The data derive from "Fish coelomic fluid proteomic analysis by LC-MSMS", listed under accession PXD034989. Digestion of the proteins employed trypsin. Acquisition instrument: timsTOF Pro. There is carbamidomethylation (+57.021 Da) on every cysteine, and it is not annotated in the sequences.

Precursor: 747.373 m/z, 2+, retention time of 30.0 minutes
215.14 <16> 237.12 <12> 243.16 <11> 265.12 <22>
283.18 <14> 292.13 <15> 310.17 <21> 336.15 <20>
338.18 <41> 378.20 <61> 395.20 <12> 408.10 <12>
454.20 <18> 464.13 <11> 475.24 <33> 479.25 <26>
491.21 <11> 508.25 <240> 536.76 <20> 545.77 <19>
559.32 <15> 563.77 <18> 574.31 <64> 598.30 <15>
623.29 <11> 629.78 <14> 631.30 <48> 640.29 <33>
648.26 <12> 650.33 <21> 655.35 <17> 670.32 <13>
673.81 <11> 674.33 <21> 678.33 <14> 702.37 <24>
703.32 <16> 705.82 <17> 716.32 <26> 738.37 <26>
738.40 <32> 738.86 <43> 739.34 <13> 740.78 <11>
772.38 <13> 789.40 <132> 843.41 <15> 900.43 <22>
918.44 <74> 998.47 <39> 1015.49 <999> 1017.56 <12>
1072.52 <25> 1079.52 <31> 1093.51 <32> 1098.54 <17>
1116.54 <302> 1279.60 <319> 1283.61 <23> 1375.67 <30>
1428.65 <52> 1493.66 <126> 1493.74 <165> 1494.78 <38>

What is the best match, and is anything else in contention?
1. TIYTPESQVHYR | confident

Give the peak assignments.
338.18 (y2); 475.24 (y3); 574.31 (y4); 702.37 (y5); 789.40 (y6); 395.20 (y6++); 918.44 (y7); 1015.49 (y8); 508.25 (y8++); 1116.54 (y9); 1279.60 (y10); 640.29 (y10++); 215.14 (b2); 378.20 (b3); 479.25 (b4); 772.38 (y6-NH3); 900.43 (y7-H2O); 998.47 (y8-NH3); 1098.54 (y9-H2O); 631.30 (y10-H2O++); 1375.67 (y11-NH3); 738.37 (precursor-H2O++); 738.86 (precursor-NH3++); 1493.74 (precursor); 265.12 (YT internal); 491.21 (YTPE internal)

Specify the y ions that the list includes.
y2, y3, y4, y5, y6, y7, y8, y9 and y10.

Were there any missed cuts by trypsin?
Missed cleavages: none.

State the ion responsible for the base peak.
Peak m/z 1015.49 -> y8: the last 8 residues (PESQVHYR), charge 1+.

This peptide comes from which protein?
Complement C3 (c3-3, A0A8C7QRV3, Oncorhynchus mykiss), residues 139 to 150 (not unique: other genes encoding it, 1).